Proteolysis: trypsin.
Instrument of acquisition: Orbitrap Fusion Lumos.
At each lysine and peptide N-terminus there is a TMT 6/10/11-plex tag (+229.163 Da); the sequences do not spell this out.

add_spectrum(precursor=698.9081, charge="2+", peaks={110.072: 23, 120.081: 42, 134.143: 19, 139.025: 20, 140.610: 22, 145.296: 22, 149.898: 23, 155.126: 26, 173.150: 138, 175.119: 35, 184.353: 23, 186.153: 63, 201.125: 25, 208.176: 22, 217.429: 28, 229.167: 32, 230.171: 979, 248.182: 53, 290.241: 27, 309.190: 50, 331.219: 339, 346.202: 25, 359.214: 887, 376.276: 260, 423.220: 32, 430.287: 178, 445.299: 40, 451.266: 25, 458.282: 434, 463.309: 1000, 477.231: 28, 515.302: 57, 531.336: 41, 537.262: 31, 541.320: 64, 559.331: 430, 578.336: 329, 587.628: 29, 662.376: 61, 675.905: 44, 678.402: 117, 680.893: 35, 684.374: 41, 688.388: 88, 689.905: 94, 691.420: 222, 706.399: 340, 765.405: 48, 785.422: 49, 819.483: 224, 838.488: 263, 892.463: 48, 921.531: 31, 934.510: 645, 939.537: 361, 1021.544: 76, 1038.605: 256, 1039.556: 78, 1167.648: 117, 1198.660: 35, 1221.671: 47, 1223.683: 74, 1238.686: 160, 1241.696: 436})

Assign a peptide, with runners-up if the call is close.
EVTFLDSK (0.99)

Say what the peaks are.
m/z 120.081: immonium F
m/z 201.125: internal VT
m/z 230.171: whole tag
m/z 331.219: a1
m/z 359.214: b1
m/z 376.276: y1
m/z 430.287: a2
m/z 445.299: y2-H2O
m/z 458.282: b2
m/z 463.309: y2
m/z 531.336: a3
m/z 541.320: b3-H2O
m/z 559.331: b3
m/z 578.336: y3
m/z 678.402: a4
m/z 688.388: b4-H2O
m/z 689.905: prec-H2O^2
m/z 691.420: y4
m/z 706.399: b4
m/z 819.483: b5
m/z 838.488: y5
m/z 921.531: y6-H2O
m/z 934.510: b6
m/z 939.537: y6
m/z 1021.544: b7
m/z 1038.605: y7